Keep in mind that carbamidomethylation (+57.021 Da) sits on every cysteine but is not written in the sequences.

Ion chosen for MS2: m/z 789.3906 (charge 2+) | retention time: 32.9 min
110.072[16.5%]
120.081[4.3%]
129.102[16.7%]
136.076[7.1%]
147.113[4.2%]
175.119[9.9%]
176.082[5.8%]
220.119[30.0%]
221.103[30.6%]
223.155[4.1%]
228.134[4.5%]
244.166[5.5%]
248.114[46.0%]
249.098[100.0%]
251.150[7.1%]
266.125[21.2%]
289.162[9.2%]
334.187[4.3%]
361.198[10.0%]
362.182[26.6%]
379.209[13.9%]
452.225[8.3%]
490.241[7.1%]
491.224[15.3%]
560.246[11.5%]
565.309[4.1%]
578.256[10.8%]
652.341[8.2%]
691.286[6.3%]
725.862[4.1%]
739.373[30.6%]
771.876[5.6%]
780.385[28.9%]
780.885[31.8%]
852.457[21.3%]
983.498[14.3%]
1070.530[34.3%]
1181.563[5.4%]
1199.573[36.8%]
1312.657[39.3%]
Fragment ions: y1 +R = 175.119 | y3 +GG = 289.162 | y4 +Y = 452.225 | y5 +L = 565.309 | y6 +S = 652.341 | y7 +S = 739.373 | y8 +I = 852.457 | y9 +M = 983.498 | y10 +S = 1070.530 | y11 +E = 1199.573 | y12 +L = 1312.657 | b2 +QH = 266.125 | b3 +L = 379.209 | y11-H2O = 1181.563 | b2-H2O = 248.114 | b2-NH3 = 249.098 | b3-H2O = 361.198 | b3-NH3 = 362.182 | b4-H2O = 490.241 | b4-NH3 = 491.224 | b5-NH3 = 578.256 | p-H2O++ = 780.385 | internal HL-CO = 223.155 | internal HL = 251.150 | imm H = 110.072 | imm Y = 136.076 | p-H2O++ isotope = 780.885
Possible identities:
- QHLESMISSLYGGR (99%)
Chemical formula: C67H108N20O22S
Explained intensity: 81%
Bonds covered: 11 of 13
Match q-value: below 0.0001
Protein match: ATP-dependent zinc metalloprotease FtsH (hflB, B6END6)
Residues: 461-474
Organism: Aliivibrio salmonicida
Observed mass: 1576.767 Da

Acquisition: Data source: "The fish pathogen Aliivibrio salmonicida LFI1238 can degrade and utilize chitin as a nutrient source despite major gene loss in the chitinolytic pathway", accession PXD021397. Source species: Aliivibrio salmonicida LFI1238. Conditions of this sample: strain: LFI1238; medium: minimal medium with 1% beta-chitin as sole carbon source; time: mid-exponential phase. Digestion: trypsin. Acquisition details: instrument Q Exactive, fragmentation HCD.